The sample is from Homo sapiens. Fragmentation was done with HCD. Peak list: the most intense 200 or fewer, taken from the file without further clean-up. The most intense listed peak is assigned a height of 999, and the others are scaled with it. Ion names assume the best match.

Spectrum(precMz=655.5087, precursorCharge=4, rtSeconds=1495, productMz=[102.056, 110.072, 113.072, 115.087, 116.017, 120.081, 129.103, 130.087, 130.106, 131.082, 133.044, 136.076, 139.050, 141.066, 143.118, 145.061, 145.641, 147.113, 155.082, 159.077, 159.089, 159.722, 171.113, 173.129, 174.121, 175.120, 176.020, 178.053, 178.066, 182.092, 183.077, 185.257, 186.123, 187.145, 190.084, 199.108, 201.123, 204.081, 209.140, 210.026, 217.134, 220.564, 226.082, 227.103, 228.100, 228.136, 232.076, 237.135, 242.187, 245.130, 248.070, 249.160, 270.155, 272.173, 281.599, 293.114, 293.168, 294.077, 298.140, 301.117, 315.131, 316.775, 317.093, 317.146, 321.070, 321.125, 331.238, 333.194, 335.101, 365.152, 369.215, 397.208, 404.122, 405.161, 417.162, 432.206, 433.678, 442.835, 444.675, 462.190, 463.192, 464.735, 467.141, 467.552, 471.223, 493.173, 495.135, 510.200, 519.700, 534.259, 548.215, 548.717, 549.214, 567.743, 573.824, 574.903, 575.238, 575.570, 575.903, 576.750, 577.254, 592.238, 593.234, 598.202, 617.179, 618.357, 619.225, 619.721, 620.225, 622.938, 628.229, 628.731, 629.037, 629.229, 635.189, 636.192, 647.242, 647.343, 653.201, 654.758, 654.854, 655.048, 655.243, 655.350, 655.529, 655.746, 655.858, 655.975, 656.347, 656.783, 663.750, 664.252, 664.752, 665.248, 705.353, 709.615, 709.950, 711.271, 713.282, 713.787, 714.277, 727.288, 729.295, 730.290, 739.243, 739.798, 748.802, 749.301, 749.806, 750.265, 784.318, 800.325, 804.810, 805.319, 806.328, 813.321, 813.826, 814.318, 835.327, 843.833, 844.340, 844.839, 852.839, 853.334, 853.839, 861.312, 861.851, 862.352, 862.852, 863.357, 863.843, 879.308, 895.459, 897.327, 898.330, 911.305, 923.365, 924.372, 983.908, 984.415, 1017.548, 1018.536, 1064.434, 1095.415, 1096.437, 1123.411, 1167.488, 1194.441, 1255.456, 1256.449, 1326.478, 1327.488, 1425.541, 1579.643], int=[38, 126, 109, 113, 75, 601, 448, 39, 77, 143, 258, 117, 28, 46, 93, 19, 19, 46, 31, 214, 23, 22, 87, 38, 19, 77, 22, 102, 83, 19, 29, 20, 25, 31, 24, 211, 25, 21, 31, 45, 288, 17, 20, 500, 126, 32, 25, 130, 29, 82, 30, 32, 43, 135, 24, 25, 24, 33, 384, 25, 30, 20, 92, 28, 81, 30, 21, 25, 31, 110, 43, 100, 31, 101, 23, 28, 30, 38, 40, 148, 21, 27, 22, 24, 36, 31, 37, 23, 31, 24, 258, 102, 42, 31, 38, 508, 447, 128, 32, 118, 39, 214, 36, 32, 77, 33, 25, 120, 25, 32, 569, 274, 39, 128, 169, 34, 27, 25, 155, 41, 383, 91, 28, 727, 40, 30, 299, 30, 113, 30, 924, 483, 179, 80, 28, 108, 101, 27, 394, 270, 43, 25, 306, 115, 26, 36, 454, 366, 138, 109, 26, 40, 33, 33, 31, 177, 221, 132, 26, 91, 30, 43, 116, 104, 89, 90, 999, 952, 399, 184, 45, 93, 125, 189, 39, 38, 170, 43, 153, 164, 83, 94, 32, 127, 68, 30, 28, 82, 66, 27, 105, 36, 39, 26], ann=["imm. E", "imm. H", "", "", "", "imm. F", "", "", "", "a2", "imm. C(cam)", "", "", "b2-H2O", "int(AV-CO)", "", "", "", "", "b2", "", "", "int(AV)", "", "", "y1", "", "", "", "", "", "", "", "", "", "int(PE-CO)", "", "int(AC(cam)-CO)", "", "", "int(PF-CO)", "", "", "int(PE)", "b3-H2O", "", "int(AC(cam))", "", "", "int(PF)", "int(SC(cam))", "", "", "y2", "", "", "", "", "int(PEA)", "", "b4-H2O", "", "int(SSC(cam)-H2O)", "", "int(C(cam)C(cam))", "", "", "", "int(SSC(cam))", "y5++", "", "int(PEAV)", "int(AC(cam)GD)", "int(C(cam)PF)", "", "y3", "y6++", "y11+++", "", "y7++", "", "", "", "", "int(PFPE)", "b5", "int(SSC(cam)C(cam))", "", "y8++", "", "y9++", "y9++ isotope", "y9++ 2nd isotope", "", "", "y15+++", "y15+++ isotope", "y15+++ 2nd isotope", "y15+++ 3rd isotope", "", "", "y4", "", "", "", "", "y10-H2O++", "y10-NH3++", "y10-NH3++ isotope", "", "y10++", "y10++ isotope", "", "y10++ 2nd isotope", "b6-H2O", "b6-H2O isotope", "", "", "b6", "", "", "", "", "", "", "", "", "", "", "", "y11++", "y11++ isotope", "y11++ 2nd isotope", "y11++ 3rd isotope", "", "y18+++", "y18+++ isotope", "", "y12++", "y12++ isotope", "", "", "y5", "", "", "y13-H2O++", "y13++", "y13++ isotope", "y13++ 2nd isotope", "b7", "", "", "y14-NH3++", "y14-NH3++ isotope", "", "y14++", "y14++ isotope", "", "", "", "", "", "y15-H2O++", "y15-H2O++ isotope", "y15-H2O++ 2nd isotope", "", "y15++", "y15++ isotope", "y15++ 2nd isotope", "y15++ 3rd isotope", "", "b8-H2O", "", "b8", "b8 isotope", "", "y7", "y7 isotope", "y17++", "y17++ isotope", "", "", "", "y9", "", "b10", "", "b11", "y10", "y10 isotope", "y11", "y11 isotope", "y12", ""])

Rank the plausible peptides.
GTSSC(cam)C(cam)PFPEAVAC(cam)GDGHHC(cam)C(cam)PR, 99%

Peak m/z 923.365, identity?
You are looking at y7 at m/z 923.365, which corresponds to the last 7 residues (GHHCCPR), charge 1+.